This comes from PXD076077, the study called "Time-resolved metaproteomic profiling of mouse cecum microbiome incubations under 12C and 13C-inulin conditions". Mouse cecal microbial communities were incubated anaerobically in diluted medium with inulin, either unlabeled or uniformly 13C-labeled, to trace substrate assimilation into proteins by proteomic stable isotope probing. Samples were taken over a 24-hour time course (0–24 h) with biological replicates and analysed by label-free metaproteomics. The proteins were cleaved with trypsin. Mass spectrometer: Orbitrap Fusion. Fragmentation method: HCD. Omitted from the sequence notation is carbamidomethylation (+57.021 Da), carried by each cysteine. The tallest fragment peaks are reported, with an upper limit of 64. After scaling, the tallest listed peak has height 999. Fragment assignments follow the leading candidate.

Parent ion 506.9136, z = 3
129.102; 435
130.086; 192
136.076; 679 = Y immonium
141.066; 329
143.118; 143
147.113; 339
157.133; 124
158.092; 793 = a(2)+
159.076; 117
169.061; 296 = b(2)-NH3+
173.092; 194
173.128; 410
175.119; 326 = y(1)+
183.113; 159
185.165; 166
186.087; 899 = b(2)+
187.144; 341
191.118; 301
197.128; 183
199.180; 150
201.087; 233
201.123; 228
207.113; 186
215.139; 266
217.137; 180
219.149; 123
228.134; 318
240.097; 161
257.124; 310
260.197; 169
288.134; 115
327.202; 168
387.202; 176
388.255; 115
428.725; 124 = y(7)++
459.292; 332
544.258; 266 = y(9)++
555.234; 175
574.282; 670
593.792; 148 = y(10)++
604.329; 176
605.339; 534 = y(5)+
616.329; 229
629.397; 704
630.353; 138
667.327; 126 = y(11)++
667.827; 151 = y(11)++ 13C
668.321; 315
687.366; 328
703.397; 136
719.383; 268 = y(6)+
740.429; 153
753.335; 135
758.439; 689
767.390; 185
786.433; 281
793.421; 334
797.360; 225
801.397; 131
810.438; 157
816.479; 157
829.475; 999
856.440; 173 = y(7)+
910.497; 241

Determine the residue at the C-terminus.
Arginine [R].

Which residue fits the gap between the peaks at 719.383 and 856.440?
The spacing of 137.057 matches histidine (H), whose residue mass is 137.059.

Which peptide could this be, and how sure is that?
ANFVACHNPAYVR
Match confidence: very strong
Also possible: none found

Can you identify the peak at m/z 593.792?
For m/z 593.792, the assignment is y(10)++: the last 10 residues (VACHNPAYVR), charge 2+.

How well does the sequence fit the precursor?
m/z (calc) = 506.9139; error = -0.5 ppm.

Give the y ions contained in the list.
y1, y5, y6, y7, y9, y10 and y11.